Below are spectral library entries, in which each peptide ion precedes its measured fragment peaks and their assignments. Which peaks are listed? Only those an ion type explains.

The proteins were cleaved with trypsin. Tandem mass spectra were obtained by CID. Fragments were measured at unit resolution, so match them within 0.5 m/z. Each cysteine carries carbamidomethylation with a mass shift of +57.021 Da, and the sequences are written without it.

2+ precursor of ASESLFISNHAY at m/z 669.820
```text
- (375.1, 17) <b4>
- (470.1, 17) <b5-18>
- (488.1, 19) <b5>
- (504.1, 19) <y4>
- (591.1, 100) <y5>
- (592.1, 21) <y5 iso1>
- (617.1, 20) <b6-18>
- (634.2, 21) <y11^2>
- (635.1, 40) <b6>
- (660.8, 57) <prec-18^2>
- (704.2, 48) <y6>
- (705.2, 13) <y6 iso1>
- (730.2, 20) <b7-18>
- (748.2, 36) <b7>
- (749.3, 14) <b7 iso1>
- (835.4, 11) <b8>
- (851.3, 67) <y7>
- (852.3, 22) <y7 iso1>
- (964.4, 13) <y8>
- (1051.5, 14) <y9>
- (1086.3, 10) <b10>
- (1157.4, 14) <b11>
```
Estimated probability: 99%